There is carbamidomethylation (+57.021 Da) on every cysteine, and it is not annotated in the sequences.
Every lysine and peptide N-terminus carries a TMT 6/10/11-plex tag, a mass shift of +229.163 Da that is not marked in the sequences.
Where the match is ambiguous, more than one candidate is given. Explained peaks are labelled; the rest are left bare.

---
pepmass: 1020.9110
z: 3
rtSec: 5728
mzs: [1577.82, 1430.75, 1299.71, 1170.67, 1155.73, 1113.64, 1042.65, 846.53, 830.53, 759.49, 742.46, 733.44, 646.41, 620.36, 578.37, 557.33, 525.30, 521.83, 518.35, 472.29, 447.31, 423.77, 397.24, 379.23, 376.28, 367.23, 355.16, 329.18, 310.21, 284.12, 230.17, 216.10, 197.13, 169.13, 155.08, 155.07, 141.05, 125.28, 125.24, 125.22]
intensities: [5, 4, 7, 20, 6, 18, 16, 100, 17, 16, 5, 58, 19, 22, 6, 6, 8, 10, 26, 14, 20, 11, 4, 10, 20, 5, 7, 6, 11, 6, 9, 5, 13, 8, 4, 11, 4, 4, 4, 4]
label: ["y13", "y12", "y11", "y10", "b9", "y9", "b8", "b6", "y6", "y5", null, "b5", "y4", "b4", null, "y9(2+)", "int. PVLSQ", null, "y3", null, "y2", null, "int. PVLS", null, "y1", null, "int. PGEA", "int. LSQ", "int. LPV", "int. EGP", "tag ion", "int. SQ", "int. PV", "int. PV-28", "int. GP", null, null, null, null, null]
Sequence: TAAFLLPVLSQIFMEGPGEALQAAK
Assignment confidence: 99%
Also possible: none close
Modifications: only the fixed ones
Matched intensity: 84%
Bonds covered: 16 of 24
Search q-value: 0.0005
Stretches of unproven order: T1-F4, P7-V8, S10-I12, P17-E19

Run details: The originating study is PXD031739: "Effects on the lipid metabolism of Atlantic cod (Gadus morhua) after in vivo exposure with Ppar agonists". Material from Gadus morhua was analysed. Juvenile male Atlantic cod were injected with the Ppar agonists WY-14,643 or GW501516 at low and high dose, or with solvent control. Liver proteomics with TMT 10-plex labelling was used to study effects on lipid metabolism. Digest: trypsin. Data were collected with HCD fragmentation on Q Exactive.